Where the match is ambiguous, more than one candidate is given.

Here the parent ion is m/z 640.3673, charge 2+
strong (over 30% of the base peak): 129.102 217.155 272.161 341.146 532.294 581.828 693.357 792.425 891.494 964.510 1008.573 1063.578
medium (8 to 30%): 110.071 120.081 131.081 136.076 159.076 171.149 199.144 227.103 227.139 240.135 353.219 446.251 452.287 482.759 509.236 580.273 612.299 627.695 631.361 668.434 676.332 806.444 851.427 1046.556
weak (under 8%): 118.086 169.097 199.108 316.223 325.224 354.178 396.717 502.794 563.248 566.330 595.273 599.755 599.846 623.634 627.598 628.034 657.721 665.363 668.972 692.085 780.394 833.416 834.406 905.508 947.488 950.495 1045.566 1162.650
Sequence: SALPENPAALVVV [99%]
Elemental formula: C58H98N14O18 | Theoretical neutral mass: 1278.7184 Da | Error: +1.3 ppm | Bond coverage: 8 of 12 | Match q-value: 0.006 | Protein: C-type mannose receptor 2 (MRC2, Q9UBG0) | Residues: 1406-1418 | Organism: Homo sapiens | Neutral mass: 1278.720 Da | Order not shown by the fragments: S1-A2, P4-N6, P7-A8
Matched peaks: 118.086 is y1, 131.081 is a2, 159.076 is b2, 169.097 is PA internal, 199.108 is PE-CO internal, 199.144 is y2-H2O, 217.155 is y2, 227.103 is PE internal, 240.135 is PAA internal, 272.161 is b3, 316.223 is y3, 341.146 is PEN internal, 353.219 is PAAL internal, 354.178 is NPAA internal, 452.287 is PAALV internal, 509.236 is PENPA internal, 580.273 is PENPAA internal, 595.273 is b6-NH3, 612.299 is b6, 631.361 is parent-H2O++, 668.434 is y7, 780.394 is b8, 833.416 is b9-H2O, 834.406 is b9-NH3, 851.427 is b9, 947.488 is b10-NH3, 964.510 is b10, 1008.573 is y10, 1045.566 is b11-H2O, 1046.556 is b11-NH3, 1063.578 is b11, 1162.650 is b12

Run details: Taxonomy: Homo sapiens. Sample conditions: run type: fraction series; strain: SK-N-MC expressing HLA-A*02:01; material: cells; health: Ewing sarcoma; treatment: interferon gamma; dose: 100 IU/mL; time: 24 h; extract: HLA class I peptides (bb7.2 immunoprecipitation); fraction: 7. Take into account that no protease digestion was applied to these peptides. Spectra from Orbitrap Fusion, fragmentation method HCD.